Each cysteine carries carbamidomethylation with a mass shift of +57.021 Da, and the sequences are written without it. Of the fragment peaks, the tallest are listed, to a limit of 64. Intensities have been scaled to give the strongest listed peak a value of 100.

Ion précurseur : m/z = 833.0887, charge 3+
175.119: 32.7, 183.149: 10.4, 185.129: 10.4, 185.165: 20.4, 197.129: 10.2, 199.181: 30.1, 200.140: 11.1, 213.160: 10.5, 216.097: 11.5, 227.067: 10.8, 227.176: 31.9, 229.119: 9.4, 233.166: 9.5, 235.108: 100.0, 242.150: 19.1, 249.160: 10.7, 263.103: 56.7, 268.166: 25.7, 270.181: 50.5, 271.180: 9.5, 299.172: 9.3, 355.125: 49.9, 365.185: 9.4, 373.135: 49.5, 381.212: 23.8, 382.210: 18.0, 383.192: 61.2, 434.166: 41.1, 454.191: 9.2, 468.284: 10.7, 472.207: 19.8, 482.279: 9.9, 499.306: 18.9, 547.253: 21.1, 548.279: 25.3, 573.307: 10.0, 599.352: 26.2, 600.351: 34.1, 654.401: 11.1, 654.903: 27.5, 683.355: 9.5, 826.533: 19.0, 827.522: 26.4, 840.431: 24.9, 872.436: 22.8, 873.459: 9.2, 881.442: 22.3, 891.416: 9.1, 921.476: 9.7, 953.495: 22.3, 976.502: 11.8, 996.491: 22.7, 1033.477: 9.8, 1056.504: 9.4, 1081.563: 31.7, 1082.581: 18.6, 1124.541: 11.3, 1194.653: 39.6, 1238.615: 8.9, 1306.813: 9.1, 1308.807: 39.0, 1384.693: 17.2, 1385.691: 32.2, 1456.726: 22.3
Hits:
1. DFGNIPGIDLAFIENGYIYHTK 90%
Formula: C117H169N27O34
Monoisotopic mass: 2496.2325 Da
Cleavages seen: 7 of 21
Protein: Endoplasmic reticulum metallopeptidase 1 (Ermp1, Q3UVK0)
Precursor neutral mass: 2496.244 Da
Peak assignments:
a2: 235.108
int PGID: 383.192
b2: 263.103
b4: 434.166
int IPG: 268.166
y4: 548.279
y7: 881.442
b5: 547.253
int GNIP: 382.210
y11: 1384.693
y9: 1124.541

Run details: Sample from Mus musculus. EVs isolated from conditioned media of GAN-KP cells; proteins analysed by LC-MS/MS on a Q Exactive and searched against SwissProt Mus musculus. The digestion used trypsin. Data acquired on Q Exactive.